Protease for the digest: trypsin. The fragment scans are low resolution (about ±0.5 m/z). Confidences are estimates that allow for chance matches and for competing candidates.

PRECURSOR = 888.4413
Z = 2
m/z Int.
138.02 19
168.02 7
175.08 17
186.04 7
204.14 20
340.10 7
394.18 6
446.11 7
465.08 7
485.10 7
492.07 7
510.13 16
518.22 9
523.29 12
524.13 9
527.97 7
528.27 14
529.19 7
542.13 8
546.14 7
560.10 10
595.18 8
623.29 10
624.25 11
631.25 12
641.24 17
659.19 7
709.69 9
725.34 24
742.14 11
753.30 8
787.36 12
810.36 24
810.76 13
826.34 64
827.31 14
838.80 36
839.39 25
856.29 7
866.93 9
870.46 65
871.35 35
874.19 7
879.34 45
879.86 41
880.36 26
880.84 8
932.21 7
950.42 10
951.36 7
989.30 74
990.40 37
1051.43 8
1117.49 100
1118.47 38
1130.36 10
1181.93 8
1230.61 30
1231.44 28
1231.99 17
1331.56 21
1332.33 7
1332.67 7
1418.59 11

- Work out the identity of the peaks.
  y1 175.08, a3 186.04, b5-H2O 340.10, b9²⁺ 394.18, a7 518.22, y5 523.29, b7-H2O 528.27, b7 546.14, y6 624.25, a8 631.25, b8-H2O 641.24, b8 659.19, y7 725.34, y14²⁺ 753.30, b9 787.36, y16²⁺ 810.36, y8 826.34, y8 M+1 827.31, y17²⁺ 838.80, precursor-H2O²⁺ 879.34, b10 950.42, b10 M+1 951.36, y9 989.30, y9 M+1 990.40, b11 1051.43, y10 1117.49, y10 M+1 1118.47, y11 1230.61, y11 M+1 1231.44, y12 1331.56, y13 1418.59

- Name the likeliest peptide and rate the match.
  VGGGSSTIKYTTTSSSSR (99%)

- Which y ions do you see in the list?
  y1, y5, y6, y7, y8, y9, y10, y11, y12, y13, y14, y16 and y17.